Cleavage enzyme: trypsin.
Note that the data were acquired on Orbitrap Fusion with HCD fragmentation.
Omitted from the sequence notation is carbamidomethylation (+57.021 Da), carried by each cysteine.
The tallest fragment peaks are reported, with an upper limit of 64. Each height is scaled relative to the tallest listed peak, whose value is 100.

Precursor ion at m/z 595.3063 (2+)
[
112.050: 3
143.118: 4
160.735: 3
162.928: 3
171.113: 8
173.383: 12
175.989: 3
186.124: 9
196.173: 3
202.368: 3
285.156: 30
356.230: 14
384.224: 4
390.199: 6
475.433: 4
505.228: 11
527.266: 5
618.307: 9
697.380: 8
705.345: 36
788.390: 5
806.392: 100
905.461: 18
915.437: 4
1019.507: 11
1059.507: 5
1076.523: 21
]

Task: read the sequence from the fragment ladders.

Precursor record: m/z 595.3063 | charge 2+ | neutral mass 1188.598 Da.

In the y series, reading runs from the C-terminus and begins at water plus a proton (19.018):
y ion 390.199: +371.181 = residues left unassigned
y ion 505.228: +115.029 = D
y ion 618.307: +113.079 = L/I
y ion 705.345: +87.038 = S
y ion 806.392: +101.047 = T
y ion 905.461: +99.069 = V
y ion 1019.507: +114.046 = N
y ion 1076.523: +57.016 = G
Remainder from the last y ion to MH+: 113.08 = L/I

b series, N-terminal residue first, counted from a proton (1.007):
b2 171.113: +170.106 = a gap that could be A + V, or G + L/I
b3 285.156: +114.043 = N
b4 384.224: +99.068 = V

Reading, N- to C-terminus: LGNVTSLD[371.181] (unresolved stretches are given as masses). Leu and Ile weigh the same, so both are written L.

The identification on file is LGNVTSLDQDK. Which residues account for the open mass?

371.181: QDK, 371.180 by calculation
Its calculated mass is 1188.599 Da, and the precursor gives 1188.598.

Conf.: high, 99%
Interpreted peaks: 143.118 is a2 | 171.113 is b2 | 285.156 is b3 | 356.230 is a4 | 384.224 is b4 | 390.199 is y3 | 505.228 is y4 | 618.307 is y5 | 705.345 is y6 | 788.390 is y7-H2O | 806.392 is y7 | 905.461 is y8 | 1019.507 is y9 | 1059.507 is y10-NH3 | 1076.523 is y10